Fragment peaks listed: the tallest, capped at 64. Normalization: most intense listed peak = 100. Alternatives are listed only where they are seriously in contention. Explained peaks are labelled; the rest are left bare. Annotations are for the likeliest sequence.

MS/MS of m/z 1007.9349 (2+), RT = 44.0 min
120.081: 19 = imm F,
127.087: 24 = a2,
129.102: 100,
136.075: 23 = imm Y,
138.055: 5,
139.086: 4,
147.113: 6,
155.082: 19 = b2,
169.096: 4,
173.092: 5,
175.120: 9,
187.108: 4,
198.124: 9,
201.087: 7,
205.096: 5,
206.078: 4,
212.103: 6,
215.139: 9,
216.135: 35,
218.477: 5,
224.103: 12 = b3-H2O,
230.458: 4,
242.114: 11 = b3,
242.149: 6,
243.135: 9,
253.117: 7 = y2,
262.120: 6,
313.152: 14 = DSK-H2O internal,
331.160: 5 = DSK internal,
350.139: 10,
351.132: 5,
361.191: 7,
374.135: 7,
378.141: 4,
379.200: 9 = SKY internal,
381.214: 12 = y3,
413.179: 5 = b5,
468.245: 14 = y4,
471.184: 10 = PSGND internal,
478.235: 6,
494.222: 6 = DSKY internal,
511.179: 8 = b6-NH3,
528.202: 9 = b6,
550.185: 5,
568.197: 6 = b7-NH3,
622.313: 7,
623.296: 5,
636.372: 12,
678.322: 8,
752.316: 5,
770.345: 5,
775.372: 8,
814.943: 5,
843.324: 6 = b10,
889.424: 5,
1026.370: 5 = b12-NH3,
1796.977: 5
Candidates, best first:
1) GPSGNDGGNSAEIEFDSKYA (strong)
Mods: none; Calculated monoisotopic mass: 2013.8552 Da; Intensity explained: 39%; Bonds covered: 8 of 19; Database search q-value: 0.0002; Precursor neutral mass: 2013.855 Da

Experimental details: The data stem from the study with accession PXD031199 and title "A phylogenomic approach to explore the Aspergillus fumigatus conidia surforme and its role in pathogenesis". The sample: material: conidial surface peptides (trypsin shaving); medium: potato dextrose agar. Proteolysis: trypsin. Instrument of acquisition: Q Exactive HF.